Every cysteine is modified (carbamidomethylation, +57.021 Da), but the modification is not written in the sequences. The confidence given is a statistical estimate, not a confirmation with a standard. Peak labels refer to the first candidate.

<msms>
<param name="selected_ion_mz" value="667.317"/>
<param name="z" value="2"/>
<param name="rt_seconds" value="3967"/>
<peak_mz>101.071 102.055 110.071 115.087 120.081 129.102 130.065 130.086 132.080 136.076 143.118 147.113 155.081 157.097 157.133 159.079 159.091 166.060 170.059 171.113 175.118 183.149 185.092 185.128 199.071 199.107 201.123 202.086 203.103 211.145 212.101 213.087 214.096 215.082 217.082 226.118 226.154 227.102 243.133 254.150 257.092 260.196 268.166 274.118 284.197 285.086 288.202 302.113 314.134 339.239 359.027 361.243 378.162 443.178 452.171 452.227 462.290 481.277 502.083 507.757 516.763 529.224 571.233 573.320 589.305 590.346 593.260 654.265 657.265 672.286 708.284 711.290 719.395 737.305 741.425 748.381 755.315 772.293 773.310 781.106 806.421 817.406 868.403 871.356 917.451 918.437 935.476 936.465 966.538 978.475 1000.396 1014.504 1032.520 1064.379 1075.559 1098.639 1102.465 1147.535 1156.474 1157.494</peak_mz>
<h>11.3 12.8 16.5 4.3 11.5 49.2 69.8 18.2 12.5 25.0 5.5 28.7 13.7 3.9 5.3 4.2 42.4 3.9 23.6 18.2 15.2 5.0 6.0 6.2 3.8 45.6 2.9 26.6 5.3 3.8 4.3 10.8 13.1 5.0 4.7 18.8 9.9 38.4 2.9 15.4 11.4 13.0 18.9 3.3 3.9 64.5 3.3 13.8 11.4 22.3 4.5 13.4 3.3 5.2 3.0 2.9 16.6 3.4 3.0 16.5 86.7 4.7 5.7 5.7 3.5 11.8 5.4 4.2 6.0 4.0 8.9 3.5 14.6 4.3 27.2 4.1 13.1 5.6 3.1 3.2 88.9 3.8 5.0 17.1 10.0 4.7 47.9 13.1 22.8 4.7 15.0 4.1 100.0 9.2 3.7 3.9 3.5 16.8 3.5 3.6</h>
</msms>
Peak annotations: y1 +K = 147.113 | y2 +L = 260.196 | y3 +T = 361.243 | y4 +T = 462.290 | y5 +Q = 590.346 | y6 +E = 719.395 | y7 +S = 806.421 | y8 +E = 935.476 | y9 +P = 1032.520 | y9^2+ = 516.763 | y10 +D = 1147.535 | b2 +WD = 302.113 | y1-18 = 129.102 | y1-17 = 130.086 | y5-17 = 573.320 | y8-18 = 917.451 | y8-17 = 918.437 | y9-18 = 1014.504 | y9-18^2+ = 507.757 | a2 = 274.118 | int PES = 314.134 | int PESE = 443.178 | int PESEQ = 571.233 | int PESEQT = 672.286 | immonium Q = 101.071 | immonium E = 102.055 | immonium W = 159.091
Proposed sequence: WDPESEQTTLK (99%)
Mods: none | Elemental formula: C58H88N14O22 | Monoisotopic mass: 1332.6198 Da | Explained intensity: 45% | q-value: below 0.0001

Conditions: Source species: Mytilus edulis. Sample details: material: digestive gland mitochondria; extract: phosphoprotein enrichment; treatment: hypoxia-reoxygenation (10 min anoxia, 15 min reoxygenation). Enzyme used for proteolysis: trypsin. MS instrument: Q Exactive.